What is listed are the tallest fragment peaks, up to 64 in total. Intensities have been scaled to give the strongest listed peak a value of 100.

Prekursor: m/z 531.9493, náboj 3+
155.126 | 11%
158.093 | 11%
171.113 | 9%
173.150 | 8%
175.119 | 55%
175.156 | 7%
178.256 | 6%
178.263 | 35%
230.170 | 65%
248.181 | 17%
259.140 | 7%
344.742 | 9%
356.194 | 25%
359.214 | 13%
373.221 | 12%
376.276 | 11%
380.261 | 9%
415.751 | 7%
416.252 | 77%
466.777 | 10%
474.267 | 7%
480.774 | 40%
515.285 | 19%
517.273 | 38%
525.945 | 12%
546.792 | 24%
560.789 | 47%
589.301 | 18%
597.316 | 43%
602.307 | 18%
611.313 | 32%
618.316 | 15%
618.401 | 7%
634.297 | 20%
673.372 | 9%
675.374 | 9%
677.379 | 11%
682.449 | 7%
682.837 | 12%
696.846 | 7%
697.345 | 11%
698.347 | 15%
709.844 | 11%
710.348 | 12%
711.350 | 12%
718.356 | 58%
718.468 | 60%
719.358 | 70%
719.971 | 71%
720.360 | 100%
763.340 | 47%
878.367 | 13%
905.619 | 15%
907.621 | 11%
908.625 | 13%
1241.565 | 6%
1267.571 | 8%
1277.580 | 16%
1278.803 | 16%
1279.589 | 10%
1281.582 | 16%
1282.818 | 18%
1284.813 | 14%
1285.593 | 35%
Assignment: [TMT6plex]-EK[TMT6plex]DEC[Carbamidomethyl]TPTR
P(correct): 0.99
Modified residues: a TMT 6/10/11-plex tag on the N-terminus, a TMT 6/10/11-plex tag on K2 and carbamidomethylation on C5; Formula: C60[13C]8H114N16[15N]2O23S; Calculated mass: 1592.8234 Da; Precursor mass error: +1.7 ppm; Bonds covered: 7 of 8; Measured neutral mass: 1592.826 Da
Fragment assignments:
  158.09 y(1)-NH3
  175.12 y(1)
  230.17 whole tag
  259.14 y(2)-NH3
  356.19 y(3)-NH3
  359.21 b(1)
  373.22 y(3)
  416.25 b(3)++
  474.27 y(4)
  480.77 b(4)++
  525.95 precursor-H2O+++
  560.79 b(5)++
  602.31 b(6)-H2O++
  611.31 b(6)++
  618.32 y(8)++
  634.30 y(5)
  763.34 y(6)
  878.37 y(7)

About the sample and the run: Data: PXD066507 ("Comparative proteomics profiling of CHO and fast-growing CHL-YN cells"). Sample origin: Cricetulus griseus. RIPA lysis, DTT/iodoacetamide, SP3 cleanup, on-bead trypsin digestion, TMT10plex labelling, pooling, basic reversed-phase fractionation into 24 fractions; nanoLC C18 90 min gradient, Orbitrap Fusion Lumos, data-dependent top-15 HCD MS2. Sample conditions: tmt channels: CHO-K1-IgG cells, CHL-YN-IgG cells, lung tissue (triplicates); fraction: 24. Digestion was done with trypsin. How were the spectra acquired? On Orbitrap Fusion Lumos, using HCD.